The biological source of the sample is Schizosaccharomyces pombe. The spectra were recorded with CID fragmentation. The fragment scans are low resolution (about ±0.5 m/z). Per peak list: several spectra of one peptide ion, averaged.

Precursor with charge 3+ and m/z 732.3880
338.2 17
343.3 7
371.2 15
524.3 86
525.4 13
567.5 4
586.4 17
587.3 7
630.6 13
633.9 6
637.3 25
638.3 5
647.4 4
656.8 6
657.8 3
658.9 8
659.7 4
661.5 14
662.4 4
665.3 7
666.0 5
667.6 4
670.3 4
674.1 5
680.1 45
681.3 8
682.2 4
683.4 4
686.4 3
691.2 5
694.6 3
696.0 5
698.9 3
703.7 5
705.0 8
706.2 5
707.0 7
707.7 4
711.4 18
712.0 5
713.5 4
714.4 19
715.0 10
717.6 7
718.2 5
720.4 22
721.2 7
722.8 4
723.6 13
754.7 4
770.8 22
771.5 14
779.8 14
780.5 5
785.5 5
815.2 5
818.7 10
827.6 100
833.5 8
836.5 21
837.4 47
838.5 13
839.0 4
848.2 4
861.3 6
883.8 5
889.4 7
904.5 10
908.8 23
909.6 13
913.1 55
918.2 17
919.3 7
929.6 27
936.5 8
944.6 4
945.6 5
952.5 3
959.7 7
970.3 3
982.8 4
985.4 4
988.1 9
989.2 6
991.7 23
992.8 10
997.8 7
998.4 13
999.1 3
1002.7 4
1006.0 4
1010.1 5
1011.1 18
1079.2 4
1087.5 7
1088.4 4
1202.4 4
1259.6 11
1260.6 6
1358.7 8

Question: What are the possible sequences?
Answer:
1) SIGIPVNTFSNEVVTLWYR: high, 99%

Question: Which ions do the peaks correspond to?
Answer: 338.2 is y(2) | 371.2 is b(4) | 524.3 is y(3) | 525.4 is y(3) M+1 | 630.6 is b(12) 2+ | 633.9 is y(10) 2+ | 637.3 is y(4) | 638.3 is y(4) M+1 | 680.1 is b(13) 2+ | 720.4 is y(5)-H2O or b(14)-H2O 2+ | 779.8 is b(15) 2+ | 827.6 is b(16)-H2O 2+ | 836.5 is b(16) 2+ | 837.4 is y(6) | 838.5 is y(6) M+1 | 913.1 is y(15) 2+ | 929.6 is b(9) or b(17) 2+ | 936.5 is y(7) | 1011.1 is b(18) 2+ | 1259.6 is b(12) | 1260.6 is b(12) M+1 | 1358.7 is b(13)

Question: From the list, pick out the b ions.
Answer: b4, b12, b13, b15, b16 and b18.

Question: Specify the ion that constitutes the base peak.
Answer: The ion b(16)-H2O 2+ accounts for m/z 827.6: the first 16 residues (SIGIPVNTFSNEVVTL), charge 2+ after loss of water.

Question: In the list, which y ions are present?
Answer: y2, y3, y4, y6, y7, y10 and y15.

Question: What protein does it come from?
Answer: Serine/threonine-protein kinase pef1 (pef1, O74456), residues 150 to 168.